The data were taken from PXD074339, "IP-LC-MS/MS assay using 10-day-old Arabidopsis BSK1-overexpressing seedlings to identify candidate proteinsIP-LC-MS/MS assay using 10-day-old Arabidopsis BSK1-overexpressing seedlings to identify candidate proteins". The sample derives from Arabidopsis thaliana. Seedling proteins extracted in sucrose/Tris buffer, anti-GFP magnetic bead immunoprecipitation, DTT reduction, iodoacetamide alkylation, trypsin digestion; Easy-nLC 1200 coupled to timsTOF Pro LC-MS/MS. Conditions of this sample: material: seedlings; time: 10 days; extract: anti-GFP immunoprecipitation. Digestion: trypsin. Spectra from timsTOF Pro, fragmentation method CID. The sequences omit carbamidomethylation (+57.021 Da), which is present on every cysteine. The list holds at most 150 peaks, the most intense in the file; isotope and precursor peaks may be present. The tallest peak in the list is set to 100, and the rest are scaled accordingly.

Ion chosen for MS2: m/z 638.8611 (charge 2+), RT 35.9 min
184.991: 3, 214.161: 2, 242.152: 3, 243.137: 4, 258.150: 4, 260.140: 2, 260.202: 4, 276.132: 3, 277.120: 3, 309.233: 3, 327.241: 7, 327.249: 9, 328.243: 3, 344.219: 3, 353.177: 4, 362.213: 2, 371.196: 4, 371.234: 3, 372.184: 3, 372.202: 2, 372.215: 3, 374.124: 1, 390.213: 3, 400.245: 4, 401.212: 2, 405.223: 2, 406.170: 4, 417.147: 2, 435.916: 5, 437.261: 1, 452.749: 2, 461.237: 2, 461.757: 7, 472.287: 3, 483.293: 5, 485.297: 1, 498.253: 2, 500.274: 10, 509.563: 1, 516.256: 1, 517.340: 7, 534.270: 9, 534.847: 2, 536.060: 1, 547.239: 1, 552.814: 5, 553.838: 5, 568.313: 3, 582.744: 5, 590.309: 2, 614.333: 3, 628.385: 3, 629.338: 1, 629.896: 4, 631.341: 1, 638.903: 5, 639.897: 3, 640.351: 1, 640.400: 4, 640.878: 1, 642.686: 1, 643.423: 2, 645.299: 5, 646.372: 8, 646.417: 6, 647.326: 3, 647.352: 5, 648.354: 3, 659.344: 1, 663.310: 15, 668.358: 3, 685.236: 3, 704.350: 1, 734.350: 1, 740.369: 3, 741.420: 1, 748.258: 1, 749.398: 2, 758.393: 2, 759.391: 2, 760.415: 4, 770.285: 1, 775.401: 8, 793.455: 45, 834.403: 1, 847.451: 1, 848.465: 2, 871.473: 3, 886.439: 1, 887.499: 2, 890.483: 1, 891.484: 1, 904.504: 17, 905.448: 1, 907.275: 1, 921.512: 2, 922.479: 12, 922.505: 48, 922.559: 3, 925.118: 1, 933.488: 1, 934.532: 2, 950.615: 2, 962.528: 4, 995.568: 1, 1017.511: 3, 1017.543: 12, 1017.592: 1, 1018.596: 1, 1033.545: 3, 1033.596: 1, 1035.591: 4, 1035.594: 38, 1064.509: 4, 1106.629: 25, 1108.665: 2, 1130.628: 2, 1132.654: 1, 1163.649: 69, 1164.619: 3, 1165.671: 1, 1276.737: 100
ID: IGAIEFEKEIK
Certainty: 0.99
Runners-up: none
Elemental formula: C59H97N13O18
Monoisotopic mass: 1275.7075 Da
Error: +0.2 ppm
Intensity explained: 51%
Bond coverage: 9 of 10
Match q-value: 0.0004
Stretches of unproven order: K8-E9
Explained peaks:
mz,ion
1276.737,p
1163.649,y10
793.455,y6
1106.629,y9
904.504,y7-H2O
1017.543,y8-H2O
922.479,y7
500.274,b9-H2O 2+
646.372,y5
461.757,y7 2+
517.340,y4
371.196,int. GAIE
260.202,y2
1035.591,y8
372.215,y3-NH3
242.152,b3
371.234,y3-H2O
1017.511,b9
628.385,y5-H2O
871.473,b8-NH3
452.749,y7-H2O 2+
214.161,a3
1130.628,b10
905.448,y7-NH3
629.338,y5-NH3
631.341,b6